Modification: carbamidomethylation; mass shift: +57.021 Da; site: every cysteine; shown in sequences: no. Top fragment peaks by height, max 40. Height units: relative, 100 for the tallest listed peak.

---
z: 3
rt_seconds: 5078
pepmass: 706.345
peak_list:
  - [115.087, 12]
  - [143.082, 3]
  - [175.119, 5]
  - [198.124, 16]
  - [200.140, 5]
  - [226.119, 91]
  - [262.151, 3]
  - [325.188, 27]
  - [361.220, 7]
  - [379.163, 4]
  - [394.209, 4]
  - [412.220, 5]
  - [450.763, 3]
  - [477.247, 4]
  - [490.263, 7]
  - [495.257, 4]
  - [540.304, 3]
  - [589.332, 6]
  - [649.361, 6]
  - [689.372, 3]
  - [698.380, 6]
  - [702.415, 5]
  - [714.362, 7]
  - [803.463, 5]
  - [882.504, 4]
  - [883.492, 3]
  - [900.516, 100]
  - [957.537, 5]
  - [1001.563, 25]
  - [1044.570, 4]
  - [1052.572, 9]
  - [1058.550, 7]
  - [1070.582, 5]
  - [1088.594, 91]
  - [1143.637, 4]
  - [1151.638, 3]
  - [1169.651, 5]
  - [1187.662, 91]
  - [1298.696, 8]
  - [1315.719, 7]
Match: SMSELAAPGNTPSLDEVRDK (low, 60%) / PPHAVM(ox)TSDTTSSGSRARSR (very low, 10%)
Assignments (top candidate): y9 at 1058.550 | y13^2 at 714.362

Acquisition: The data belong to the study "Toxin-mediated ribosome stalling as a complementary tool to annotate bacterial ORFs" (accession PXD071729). Species of origin: Mycobacterium tuberculosis H37Rv. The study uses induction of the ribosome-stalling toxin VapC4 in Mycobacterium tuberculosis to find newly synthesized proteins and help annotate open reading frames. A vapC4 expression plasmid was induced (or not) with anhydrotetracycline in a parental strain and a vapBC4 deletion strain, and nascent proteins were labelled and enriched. Proteins were cut into peptides with trypsin. Measurements were performed with Orbitrap Eclipse as the instrument.